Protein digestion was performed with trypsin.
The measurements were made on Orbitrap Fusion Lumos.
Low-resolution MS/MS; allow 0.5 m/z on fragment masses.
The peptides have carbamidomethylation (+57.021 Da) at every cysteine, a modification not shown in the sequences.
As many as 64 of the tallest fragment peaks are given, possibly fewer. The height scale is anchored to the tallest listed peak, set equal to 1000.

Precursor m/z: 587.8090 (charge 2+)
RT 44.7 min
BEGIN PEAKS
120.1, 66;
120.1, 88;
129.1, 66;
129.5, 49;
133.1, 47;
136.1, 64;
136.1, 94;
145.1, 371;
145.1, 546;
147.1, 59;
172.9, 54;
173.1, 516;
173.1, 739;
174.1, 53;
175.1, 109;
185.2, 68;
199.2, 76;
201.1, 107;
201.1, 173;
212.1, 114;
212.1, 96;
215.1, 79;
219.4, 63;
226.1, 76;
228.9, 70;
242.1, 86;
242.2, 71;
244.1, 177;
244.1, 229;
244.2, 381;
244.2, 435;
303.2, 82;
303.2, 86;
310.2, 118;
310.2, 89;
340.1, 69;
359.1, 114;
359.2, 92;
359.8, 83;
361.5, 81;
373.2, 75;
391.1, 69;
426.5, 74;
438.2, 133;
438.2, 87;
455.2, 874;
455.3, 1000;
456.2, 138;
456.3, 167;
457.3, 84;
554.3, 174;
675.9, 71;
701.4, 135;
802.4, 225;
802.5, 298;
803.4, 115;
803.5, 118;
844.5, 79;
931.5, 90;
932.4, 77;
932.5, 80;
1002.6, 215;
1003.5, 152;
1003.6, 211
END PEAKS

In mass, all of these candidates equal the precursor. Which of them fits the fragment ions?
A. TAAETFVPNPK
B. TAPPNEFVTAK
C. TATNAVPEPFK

A, i.e. TAAETFVPNPK. Tally of matched b and y ions: 11 for A, 3 for B and 5 for C.

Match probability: 99%
Marked peaks: 120.1 (Imm-F); 129.1 (y1-H2O); 145.1 (a2); 147.1 (y1); 173.1 (b2); 244.1 (b3 or y2); 340.1 (y3-H2O); 373.2 (b4); 438.2 (y4-NH3); 455.3 (y4); 554.3 (y5); 701.4 (y6); 802.5 (y7); 803.4 (y7 M+1); 931.5 (y8); 1002.6 (y9); 1003.5 (y9 M+1)